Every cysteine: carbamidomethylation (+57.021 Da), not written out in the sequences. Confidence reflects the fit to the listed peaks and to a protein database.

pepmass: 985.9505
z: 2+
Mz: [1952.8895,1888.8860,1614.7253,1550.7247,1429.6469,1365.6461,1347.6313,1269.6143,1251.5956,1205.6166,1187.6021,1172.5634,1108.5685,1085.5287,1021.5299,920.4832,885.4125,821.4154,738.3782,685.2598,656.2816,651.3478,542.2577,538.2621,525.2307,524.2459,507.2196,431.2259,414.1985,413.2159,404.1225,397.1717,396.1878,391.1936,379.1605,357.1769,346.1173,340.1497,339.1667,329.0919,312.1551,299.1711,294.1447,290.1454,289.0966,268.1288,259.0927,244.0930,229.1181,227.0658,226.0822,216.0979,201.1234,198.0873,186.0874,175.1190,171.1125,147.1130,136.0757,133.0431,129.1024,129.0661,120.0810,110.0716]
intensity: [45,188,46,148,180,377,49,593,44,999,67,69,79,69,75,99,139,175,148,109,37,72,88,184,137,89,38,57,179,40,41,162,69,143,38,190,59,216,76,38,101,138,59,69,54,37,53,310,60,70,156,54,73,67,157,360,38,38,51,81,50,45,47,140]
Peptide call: QDLGQCPSTVM(ox)SLFTDR [very strong, 99%]
Modified residues: oxidation on M11
Monoisotopic mass: 1969.8874 Da
Precursor error: -0.5 ppm
Cleavages seen: 14 of 16
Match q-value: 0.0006
Ion assignments:
1205.6166 → y11-64
1269.6143 → y11
1365.6461 → y12-64
175.1190 → y1
244.0930 → b2
340.1497 → b3-17
357.1769 → b3
538.2621 → y4
1429.6469 → y12
414.1985 → b4
821.4154 → y7-64
397.1717 → b4-17
186.0874 → int. GQ
226.0822 → b2-18
738.3782 → y6
1550.7247 → y14-64
391.1936 → y3
885.4125 → y7
299.1711 → int. LGQ
525.2307 → b5-17
685.2598 → b6-17
920.4832 → y8-64
524.2459 → b5-18
542.2577 → b5
133.0431 → imm C(cam)
1108.5685 → y10-64
339.1667 → b3-18
1021.5299 → y9-64
201.1234 → int. TV
651.3478 → y5
227.0658 → b2-17
1085.5287 → y9
290.1454 → y2
1172.5634 → y10
396.1878 → b4-18
229.1181 → int. DL
346.1173 → int. GQC
289.0966 → int. QC
216.0979 → a2
120.0810 → imm F
1614.7253 → y14
1251.5956 → y11-18
171.1125 → int. LG

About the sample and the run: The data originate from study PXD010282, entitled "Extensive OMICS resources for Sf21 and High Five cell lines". Species in the dataset: Spodoptera frugiperda and Trichoplusia ni. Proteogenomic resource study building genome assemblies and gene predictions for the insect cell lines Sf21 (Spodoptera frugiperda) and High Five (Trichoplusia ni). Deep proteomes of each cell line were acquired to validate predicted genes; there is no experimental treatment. Digestion protease: trypsin. The peak lists were processed by MaxQuant, which moves fragments of known charge to their 1+ m/z.